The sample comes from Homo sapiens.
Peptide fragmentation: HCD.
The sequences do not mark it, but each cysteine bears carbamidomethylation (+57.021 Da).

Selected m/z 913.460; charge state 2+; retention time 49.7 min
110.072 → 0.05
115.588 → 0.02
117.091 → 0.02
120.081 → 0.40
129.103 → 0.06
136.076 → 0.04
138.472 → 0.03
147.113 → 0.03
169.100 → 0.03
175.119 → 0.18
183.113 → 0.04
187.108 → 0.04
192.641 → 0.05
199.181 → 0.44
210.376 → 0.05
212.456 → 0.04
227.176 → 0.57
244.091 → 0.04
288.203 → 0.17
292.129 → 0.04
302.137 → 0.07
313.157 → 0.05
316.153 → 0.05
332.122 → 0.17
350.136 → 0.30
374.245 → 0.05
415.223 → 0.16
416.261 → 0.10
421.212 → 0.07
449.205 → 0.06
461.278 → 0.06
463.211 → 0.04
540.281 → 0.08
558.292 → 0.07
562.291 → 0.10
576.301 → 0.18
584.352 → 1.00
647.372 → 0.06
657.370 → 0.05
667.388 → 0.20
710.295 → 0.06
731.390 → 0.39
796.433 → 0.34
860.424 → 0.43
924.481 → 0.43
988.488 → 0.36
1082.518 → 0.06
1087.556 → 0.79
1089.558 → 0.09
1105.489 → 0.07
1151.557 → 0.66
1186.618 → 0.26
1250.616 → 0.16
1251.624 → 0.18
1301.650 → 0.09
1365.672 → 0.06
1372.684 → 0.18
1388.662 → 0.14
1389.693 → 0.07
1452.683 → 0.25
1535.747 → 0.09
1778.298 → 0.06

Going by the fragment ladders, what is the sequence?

Precursor (2+) at m/z 913.460: neutral mass 1824.905 Da.

y series, C-terminal residue first, counted from water plus a proton (19.018):
y1 175.119: +156.101 = R
y2 288.203: +113.084 = L/I
y3 416.261: +128.058 = Q
y5 584.352: +168.091 = possibly A + P (order not shown)
y6 731.390: +147.038 = M(+15.99)
y7 860.424: +129.034 = E
y8 988.488: +128.064 = Q
y9 1151.557: +163.069 = Y
y10 1250.616: +99.059 = V
y12 1452.683: +202.067 = possibly A + M, or D + S (order not shown)
Difference between MH+ and the last y ion: 373.23 = a stretch that the mass alone does not identify

The b series goes from the N-terminus, and its starting value is a proton (1.007):
b2 227.176: +226.169 = tentatively L/I + L/I
b3 374.245: +147.069 = F
b4 461.278: +87.033 = S
b5 576.301: +115.023 = D

What the steps support is {226.169}FSDVYQEM(+15.99){168.091}QLR; they leave the rest open. L is written for L/I.

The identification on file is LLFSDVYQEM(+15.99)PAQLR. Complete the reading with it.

LL weighs 226.168, for the gap of 226.169.
PA weighs 168.090, for the gap of 168.091.
The peptide's calculated mass is 1824.908 Da.

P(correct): 99%
Fragment matches: imm F (120.081), imm Y (136.076), y1 (175.119), a2 (199.181), b2 (227.176), y2 (288.203), internal YQ (292.129), internal SDV (302.137), internal FSD-18 (332.122), internal FSD (350.136), b3 (374.245), y3 (416.261), internal FSDV (449.205), b4 (461.278), b5-18 (558.292), b5 (576.301), y5 (584.352), b6-18 (657.370), y6-64 (667.388), y6 (731.390), y7-64 (796.433), y7 (860.424), y8 (988.488), y9-64 (1087.556), y9 (1151.557), y10-64 (1186.618), y10 (1250.616), y10+i (1251.624), y11-64 (1301.650), y12 (1452.683), y13-64 (1535.747)